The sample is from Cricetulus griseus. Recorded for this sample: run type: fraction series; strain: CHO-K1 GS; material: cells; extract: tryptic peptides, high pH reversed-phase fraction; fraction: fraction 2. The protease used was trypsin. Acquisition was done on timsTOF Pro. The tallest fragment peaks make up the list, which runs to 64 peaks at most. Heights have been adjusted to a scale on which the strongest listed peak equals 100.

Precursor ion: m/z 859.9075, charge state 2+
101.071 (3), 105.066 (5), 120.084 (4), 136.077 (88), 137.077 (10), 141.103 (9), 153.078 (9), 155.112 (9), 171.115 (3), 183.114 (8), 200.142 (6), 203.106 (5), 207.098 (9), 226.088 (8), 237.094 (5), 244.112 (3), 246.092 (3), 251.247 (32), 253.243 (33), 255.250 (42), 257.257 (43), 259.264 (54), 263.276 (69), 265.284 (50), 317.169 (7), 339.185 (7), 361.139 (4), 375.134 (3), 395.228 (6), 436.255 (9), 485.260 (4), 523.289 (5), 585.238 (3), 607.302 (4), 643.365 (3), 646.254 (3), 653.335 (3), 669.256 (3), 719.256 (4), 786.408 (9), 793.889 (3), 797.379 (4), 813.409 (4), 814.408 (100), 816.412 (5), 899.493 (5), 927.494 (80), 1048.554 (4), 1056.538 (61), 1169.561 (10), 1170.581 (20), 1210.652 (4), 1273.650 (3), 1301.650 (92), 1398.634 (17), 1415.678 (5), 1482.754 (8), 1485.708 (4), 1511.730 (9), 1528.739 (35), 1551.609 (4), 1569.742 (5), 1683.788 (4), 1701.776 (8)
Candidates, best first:
1. [+304.2071]-MSQYLENMNIGD | very high
Share of listed intensity explained: 41%; Cleavages seen: 8 of 11; Specificity: one end was not made by the enzyme; Stretches of unproven order: Q3-Y4, M8-N9, G11-D12
Explained peaks: 814.41 = b4, 136.08 = Imm-Y, 927.49 = b5, 1056.54 = b6, 1528.74 = b10, 1170.58 = b7, 1398.63 = b9-NH3, 1511.73 = b10-NH3, 436.26 = b1, 1415.68 = b9, 523.29 = b2, 797.38 = b4-NH3, 246.09 = internal NM, 646.25 = y6-NH3, 375.13 = internal ENM, 101.07 = Imm-Q, 171.12 = internal IG